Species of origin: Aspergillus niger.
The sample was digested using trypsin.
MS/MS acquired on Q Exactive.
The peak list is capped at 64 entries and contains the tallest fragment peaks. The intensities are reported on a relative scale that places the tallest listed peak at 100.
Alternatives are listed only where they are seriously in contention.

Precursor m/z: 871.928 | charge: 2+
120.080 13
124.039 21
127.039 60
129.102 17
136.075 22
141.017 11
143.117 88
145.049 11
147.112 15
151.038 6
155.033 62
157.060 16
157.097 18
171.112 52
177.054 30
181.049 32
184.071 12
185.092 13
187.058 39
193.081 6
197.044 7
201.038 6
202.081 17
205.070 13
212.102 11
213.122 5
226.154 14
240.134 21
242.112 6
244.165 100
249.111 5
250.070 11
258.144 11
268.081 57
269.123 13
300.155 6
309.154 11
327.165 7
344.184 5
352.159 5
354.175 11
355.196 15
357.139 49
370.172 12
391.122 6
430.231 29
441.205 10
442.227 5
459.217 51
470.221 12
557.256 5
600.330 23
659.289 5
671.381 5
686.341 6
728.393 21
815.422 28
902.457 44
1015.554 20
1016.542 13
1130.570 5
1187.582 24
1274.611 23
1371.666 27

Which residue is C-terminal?
The residue is lysine (K).

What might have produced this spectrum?
1) GISNPSGDLSSGAGLGEPK | 99%

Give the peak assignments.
[(129.102, "y1-H2O+"), (143.117, "a2+"), (147.112, "y1+"), (157.097, "int(PS-CO)"), (171.112, "b2+"), (184.071, "int(SN-H2O)"), (185.092, "int(PS)"), (202.081, "int(SN)"), (212.102, "int(NP)"), (226.154, "y2-H2O+"), (240.134, "b3-H2O+"), (242.112, "int(PSG)"), (244.165, "y2+"), (258.144, "b3+"), (300.155, "int(LGE)"), (354.175, "b4-H2O+"), (355.196, "y3-H2O+"), (357.139, "int(PSGD)"), (430.231, "y4+"), (470.221, "int(PSGDL)"), (557.256, "int(PSGDLS)"), (600.330, "y6+"), (671.381, "y7+"), (686.341, "y15++"), (728.393, "y8+"), (815.422, "y9+"), (902.457, "y10+"), (1015.554, "y11+"), (1130.570, "y12+"), (1187.582, "y13+"), (1274.611, "y14+"), (1371.666, "y15+")]

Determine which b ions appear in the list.
b2 and b3.

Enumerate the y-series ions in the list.
y1, y2, y4, y6, y7, y8, y9, y10, y11, y12, y13, y14 and y15.

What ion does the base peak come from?
It is y2+ at m/z 244.165: the last 2 residues (PK), charge 1+.